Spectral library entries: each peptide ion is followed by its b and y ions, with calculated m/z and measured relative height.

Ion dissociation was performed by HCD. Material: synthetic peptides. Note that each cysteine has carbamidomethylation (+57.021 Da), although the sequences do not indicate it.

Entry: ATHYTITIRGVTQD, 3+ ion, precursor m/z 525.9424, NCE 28
134.045 64.0 y1, 173.092 6.0 b2, 262.103 8.0 y2, 310.151 31.0 b3, 344.177 2.0 b6(2+)
363.151 5.0 y3, 394.701 6.0 b7(2+), 473.214 20.0 b4, 529.293 18.0 b9(2+), 557.804 35.0 b10(2+)
574.262 24.0 b5, 607.338 87.0 b11(2+), 657.862 100.0 b12(2+), 675.342 3.0 y6, 721.891 25.0 b13(2+)
788.394 8.0 b7, 889.474 3.0 y8

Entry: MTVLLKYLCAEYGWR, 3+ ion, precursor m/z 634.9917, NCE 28
175.119 8.0 y1, 233.095 47.0 b2, 291.145 3.0 y4(2+), 332.164 16.0 b3, 361.198 4.0 y2
418.220 24.0 y3, 445.248 8.0 b4, 471.200 5.0 y7(2+), 527.742 1.0 y8(2+), 558.332 4.0 b5
581.283 41.0 y4, 609.274 1.0 y9(2+), 673.322 47.0 y10(2+), 686.427 2.0 b6, 710.326 28.0 y5
729.864 59.0 y11(2+), 781.363 35.0 y6, 786.406 67.0 y12(2+), 835.940 100.0 y13(2+), 849.490 7.0 b7
886.464 50.0 y14(2+), 941.393 33.0 y7, 962.574 5.0 b8, 1054.477 21.0 y8, 1122.605 1.0 b9
1217.541 34.0 y9, 1322.685 1.0 b11, 1345.636 8.0 y10, 1458.720 2.0 y11

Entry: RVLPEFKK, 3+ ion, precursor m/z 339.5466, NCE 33
147.113 25.0 y1, 211.642 4.0 y3(2+), 256.177 88.0 b2, 275.208 20.0 y2, 324.689 4.0 y5(2+)
369.261 100.0 b3, 422.276 17.0 y3, 551.319 10.0 y4, 595.356 9.0 b5, 648.372 11.0 y5
742.425 2.0 b6

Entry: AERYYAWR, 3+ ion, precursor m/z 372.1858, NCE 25
175.119 20.0 y1, 179.098 2.0 b3(2+), 201.087 5.0 b2, 216.621 4.0 y3(2+), 260.629 2.0 b4(2+)
342.161 1.0 b5(2+), 357.188 17.0 b3, 361.198 58.0 y2, 432.235 91.0 y3, 457.735 54.0 y6(2+)
520.251 23.0 b4, 522.257 100.0 y7(2+), 595.299 13.0 y4, 683.315 18.0 b5, 754.352 3.0 b6
758.362 5.0 y5

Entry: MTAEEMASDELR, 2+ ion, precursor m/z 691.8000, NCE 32
175.119 21.0 y1, 233.095 42.0 b2, 288.203 27.0 y2, 304.133 14.0 b3, 411.195 2.0 y7(2+)
417.246 30.0 y3, 433.175 13.0 b4, 532.273 16.0 y4, 562.218 10.0 b5, 619.305 62.0 y5
690.342 97.0 y6, 693.258 3.0 b6, 821.382 100.0 y7, 950.425 91.0 y8, 1079.467 63.0 y9
1150.505 89.0 y10, 1251.552 21.0 y11

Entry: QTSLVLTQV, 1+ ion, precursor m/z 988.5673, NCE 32
230.114 100.0 b2, 246.145 27.7 y2, 317.146 33.7 b3, 347.193 22.9 y3, 430.230 90.4 b4
460.277 9.6 y4, 529.298 65.0 b5, 559.345 4.8 y5, 642.382 18.1 b6, 743.430 7.2 b7
871.488 4.8 b8

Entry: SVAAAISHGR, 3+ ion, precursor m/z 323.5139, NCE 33
175.119 28.0 y1, 185.103 8.0 y3(2+), 187.108 14.0 b2, 228.619 12.0 y4(2+), 232.140 12.0 y2
258.145 1.0 b3, 285.161 9.0 y5(2+), 320.680 4.0 y6(2+), 356.198 2.0 y7(2+), 369.199 19.0 y3
456.231 100.0 y4, 569.315 34.0 y5, 640.353 34.0 y6, 711.390 6.0 y7, 782.427 1.0 y8

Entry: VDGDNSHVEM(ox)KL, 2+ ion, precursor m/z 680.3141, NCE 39
132.102 34.7 y1, 215.103 77.9 b2, 260.197 100.0 y2, 272.124 12.6 b3, 387.151 12.6 b4
407.232 35.8 y3, 536.275 20.0 y4, 573.266 7.4 y10(2+), 630.780 9.5 y11(2+), 635.343 13.7 y5
725.285 98.9 b7, 772.402 20.0 y6, 824.353 30.5 b8, 859.434 9.5 y7, 953.396 29.5 b9

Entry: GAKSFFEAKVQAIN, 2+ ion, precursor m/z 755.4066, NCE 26
133.061 26.1 y1, 246.145 26.1 y2, 257.161 26.1 b3, 317.182 8.7 y3, 344.193 34.8 b4
445.241 8.7 y4, 491.261 26.1 b5, 533.290 8.7 b10(2+), 597.319 13.0 b11(2+), 627.330 13.0 y11(2+)
632.838 60.9 b12(2+), 638.330 30.4 b6, 672.404 8.7 y6, 689.380 100.0 b13(2+), 691.377 21.7 y12(2+)
743.441 30.4 y7, 767.372 21.7 b7, 838.409 30.4 b8, 872.484 26.1 y8, 966.504 13.0 b9
1019.552 26.1 y9, 1065.573 17.4 b10, 1166.620 17.4 y10, 1193.631 13.0 b11, 1253.652 30.4 y11
1264.668 13.0 b12

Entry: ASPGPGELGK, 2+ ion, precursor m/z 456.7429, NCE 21
159.076 5.0 b2, 377.708 100.0 y8(2+), 421.224 3.0 y9(2+), 600.335 2.0 y6, 657.357 2.0 y7
754.409 8.0 y8

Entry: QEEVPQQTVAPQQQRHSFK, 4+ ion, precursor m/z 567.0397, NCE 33
147.113 13.0 y1, 258.108 10.0 b2, 294.181 5.0 y2, 381.213 6.0 y3, 385.872 4.0 y9(3+)
387.151 23.0 b3, 486.219 50.0 b4, 518.272 6.0 y4, 529.778 4.0 y8(2+), 578.305 100.0 y9(2+)
593.980 8.0 y15(3+), 613.823 60.0 y10(2+), 663.357 35.0 y11(2+), 674.373 5.0 y5, 711.331 8.0 b6
713.881 54.0 y12(2+), 777.910 20.0 y13(2+), 930.490 7.0 y7, 1155.602 17.0 y9, 1226.639 5.0 y10

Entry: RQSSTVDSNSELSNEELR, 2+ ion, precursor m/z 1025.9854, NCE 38
175.119 40.0 y1, 285.167 8.6 b2, 288.203 54.3 y2, 417.246 17.1 y3, 560.279 2.9 b5
659.347 14.3 b6, 660.331 2.9 y5, 747.363 8.6 y6, 774.374 100.0 b7, 860.447 22.9 y7
975.449 5.7 b9, 1062.481 2.9 b10, 1076.522 8.6 y9, 1190.565 2.9 y10, 1191.524 22.9 b11
1277.597 77.1 y11, 1304.608 5.7 b12, 1392.624 8.6 y12

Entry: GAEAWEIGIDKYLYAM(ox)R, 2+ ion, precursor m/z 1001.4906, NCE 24
329.146 20.0 b4, 393.191 20.0 y3, 515.225 30.0 b5, 556.255 30.0 y4, 644.267 60.0 b6
679.860 10.0 y11(2+), 744.382 10.0 y12(2+), 757.352 70.0 b7, 814.373 30.0 b8, 832.402 30.0 y6
837.421 30.0 y13(2+), 872.940 60.0 y14(2+), 927.457 30.0 b9, 960.497 50.0 y7, 1042.484 20.0 b10
1075.524 50.0 y8, 1245.630 100.0 y10, 1358.714 50.0 y11, 1487.756 30.0 y12